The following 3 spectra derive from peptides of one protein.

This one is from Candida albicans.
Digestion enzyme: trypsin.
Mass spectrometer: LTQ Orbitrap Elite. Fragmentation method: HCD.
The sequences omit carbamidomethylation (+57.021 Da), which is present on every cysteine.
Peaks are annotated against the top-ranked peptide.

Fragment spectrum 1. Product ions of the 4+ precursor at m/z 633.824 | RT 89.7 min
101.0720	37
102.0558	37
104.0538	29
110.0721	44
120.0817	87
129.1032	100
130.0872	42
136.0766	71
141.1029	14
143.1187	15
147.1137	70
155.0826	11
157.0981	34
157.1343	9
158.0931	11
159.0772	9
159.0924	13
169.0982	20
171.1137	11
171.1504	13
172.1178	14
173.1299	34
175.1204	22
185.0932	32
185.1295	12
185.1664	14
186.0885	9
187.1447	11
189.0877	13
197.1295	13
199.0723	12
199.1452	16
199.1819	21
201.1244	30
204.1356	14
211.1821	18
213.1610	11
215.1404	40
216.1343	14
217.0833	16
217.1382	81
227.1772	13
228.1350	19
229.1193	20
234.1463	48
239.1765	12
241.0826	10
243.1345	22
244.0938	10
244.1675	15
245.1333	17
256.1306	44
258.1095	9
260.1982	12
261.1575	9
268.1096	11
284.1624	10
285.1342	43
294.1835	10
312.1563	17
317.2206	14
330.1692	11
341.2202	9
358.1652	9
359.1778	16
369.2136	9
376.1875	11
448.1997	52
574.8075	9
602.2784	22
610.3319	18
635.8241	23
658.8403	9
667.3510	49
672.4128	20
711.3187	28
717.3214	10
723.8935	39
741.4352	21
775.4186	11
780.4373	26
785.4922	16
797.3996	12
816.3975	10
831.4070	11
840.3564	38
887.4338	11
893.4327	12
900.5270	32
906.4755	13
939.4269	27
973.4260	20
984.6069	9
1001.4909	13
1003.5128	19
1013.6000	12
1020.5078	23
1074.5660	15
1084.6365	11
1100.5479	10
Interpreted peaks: y_1 = 147.1137, y_2 = 234.1463, y_8 = 893.4327, y_10 2+ = 574.8075, y_11 2+ = 610.3319, y_12 2+ = 667.3510, y_13 2+ = 723.8935, y_14 2+ = 780.4373, b_2 = 285.1342, b_3 = 448.1997, b_5 = 602.2784, b_8 = 973.4260, b_19 2+ = 1100.5479, y_1-H2O = 129.1032, y_1-NH3 = 130.0872, y_2-H2O = 216.1343, y_12-NH3 2+ = 658.8403, int LLN = 341.2202, imm Q = 101.0720, imm E = 102.0558, imm H = 110.0721, imm F = 120.0817, imm Y = 136.0766
Leading candidate: FHYPGNQELLNAVRPGYENVSK (prob. 0.99)

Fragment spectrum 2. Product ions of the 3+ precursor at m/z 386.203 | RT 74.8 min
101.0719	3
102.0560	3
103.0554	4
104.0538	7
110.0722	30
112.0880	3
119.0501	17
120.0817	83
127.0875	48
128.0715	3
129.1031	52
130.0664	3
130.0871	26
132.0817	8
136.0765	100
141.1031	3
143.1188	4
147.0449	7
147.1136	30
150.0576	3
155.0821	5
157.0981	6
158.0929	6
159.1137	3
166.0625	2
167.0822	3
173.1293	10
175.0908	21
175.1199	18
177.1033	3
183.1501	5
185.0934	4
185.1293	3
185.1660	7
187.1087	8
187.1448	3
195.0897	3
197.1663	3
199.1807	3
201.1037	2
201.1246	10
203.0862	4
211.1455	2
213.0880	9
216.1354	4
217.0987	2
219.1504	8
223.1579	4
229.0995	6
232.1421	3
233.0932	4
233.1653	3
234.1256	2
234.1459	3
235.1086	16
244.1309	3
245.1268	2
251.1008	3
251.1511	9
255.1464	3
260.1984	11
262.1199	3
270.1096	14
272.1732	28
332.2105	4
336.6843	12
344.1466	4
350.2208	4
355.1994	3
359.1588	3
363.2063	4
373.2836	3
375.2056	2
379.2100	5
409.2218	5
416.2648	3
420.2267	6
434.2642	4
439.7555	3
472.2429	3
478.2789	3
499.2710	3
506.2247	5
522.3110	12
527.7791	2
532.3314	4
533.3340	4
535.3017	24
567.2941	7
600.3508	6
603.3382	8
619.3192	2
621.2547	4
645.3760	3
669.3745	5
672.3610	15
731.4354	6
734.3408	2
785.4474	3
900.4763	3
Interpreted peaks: y_1 = 147.1136, y_2 = 260.1984, y_3 = 373.2836, y_3 2+ = 187.1448, y_5 = 603.3382, y_6 = 731.4354, y_7 2+ = 439.7555, y_1-H2O = 129.1031, y_1-NH3 = 130.0871, a_2 = 251.1008, int DDI = 344.1466, int KDD = 359.1588, int KDDI = 472.2429, int DFKD = 506.2247, imm F = 120.0817, imm Y = 136.0765
Leading candidate: YDFKDDILK (prob. 0.99)

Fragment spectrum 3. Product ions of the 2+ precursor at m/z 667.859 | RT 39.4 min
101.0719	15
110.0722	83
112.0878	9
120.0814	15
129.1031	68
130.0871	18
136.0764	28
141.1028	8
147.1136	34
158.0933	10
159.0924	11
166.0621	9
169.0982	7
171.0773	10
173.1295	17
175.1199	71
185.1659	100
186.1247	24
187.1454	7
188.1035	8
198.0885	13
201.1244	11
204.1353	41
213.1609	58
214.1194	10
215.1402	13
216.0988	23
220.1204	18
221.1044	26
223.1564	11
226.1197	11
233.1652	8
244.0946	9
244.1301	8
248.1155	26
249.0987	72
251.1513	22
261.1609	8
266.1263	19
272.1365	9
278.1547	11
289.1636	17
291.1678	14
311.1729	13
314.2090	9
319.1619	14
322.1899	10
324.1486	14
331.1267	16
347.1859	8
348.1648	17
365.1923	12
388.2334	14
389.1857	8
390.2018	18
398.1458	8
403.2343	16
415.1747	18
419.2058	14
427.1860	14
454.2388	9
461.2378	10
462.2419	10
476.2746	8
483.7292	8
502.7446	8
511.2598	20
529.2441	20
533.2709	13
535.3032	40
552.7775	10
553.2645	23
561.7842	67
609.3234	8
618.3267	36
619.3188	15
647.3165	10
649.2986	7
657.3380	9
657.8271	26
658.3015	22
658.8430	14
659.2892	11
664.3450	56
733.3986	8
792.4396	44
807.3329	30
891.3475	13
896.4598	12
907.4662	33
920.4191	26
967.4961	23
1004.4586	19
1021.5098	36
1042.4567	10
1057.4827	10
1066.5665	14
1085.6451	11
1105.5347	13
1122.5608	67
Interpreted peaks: y_1 = 175.1199, y_2 = 289.1636, y_3 = 388.2334, y_4 = 535.3032, y_5 = 664.3450, y_6 = 792.4396, y_7 = 907.4662, y_7 2+ = 454.2388, y_8 = 1021.5098, y_8 2+ = 511.2598, y_9 = 1122.5608, y_9 2+ = 561.7842, y_10 2+ = 618.3267, b_2 = 213.1609, b_3 = 314.2090, y_1-NH3 = 158.0933, y_2-NH3 = 272.1365, y_5-NH3 = 647.3165, y_8-NH3 2+ = 502.7446, y_9-NH3 = 1105.5347, y_9-H2O 2+ = 552.7775, y_10-H2O 2+ = 609.3234, a_2 = 185.1659, int TND = 331.1267, imm R-NH3 = 112.0878, imm F = 120.0814
Leading candidate: VLTNDKEFVNR (prob. 0.99)

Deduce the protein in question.
Nucleoporin (CAALFM_CR00230WA, A0A1D8PRM4).